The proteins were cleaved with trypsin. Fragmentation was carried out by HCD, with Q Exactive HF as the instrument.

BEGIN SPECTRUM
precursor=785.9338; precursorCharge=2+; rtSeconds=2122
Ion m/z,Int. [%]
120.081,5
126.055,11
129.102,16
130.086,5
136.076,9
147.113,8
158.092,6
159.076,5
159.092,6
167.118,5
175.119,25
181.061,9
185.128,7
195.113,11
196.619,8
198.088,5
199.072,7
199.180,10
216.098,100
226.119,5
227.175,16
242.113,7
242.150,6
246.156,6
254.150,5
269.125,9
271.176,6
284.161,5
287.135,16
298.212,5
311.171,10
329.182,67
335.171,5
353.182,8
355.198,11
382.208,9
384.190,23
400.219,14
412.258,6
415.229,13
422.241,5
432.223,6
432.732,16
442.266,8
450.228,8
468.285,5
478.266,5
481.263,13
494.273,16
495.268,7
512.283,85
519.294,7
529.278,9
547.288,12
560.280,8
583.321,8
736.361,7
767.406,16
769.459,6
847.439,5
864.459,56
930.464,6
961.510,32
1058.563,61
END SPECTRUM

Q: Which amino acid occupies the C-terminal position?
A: Lysine, written K.

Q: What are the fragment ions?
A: {"y1 +K": 147.113, "y4 +PGN": 415.229, "y5 +P": 512.283, "y6 +A": 583.321, "y8 +PS": 767.406, "y9 +P": 864.459, "y9^2+": 432.732, "y10 +P": 961.510, "y10^2+": 481.263, "y11 +P": 1058.563, "b2 +SQ": 216.098, "b3 +L": 329.182, "b4 +L": 442.266, "y1-18": 129.102, "y1-17": 130.086, "b2-18": 198.088, "b2-17": 199.072, "b3-18": 311.171, "int. SA": 159.076, "int. PP-28": 167.118, "int. LA": 185.128, "int. PP": 195.113, "int. LL-28": 199.180, "int. LL": 227.175, "int. QL": 242.150, "int. PGN": 269.125, "int. LLA": 298.212, "int. PPSA": 353.182, "int. PPPPSA": 547.288}

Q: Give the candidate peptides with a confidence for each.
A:
1. SQLLAPPPPSAPPGNK - 99%

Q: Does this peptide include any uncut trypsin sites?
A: No, none.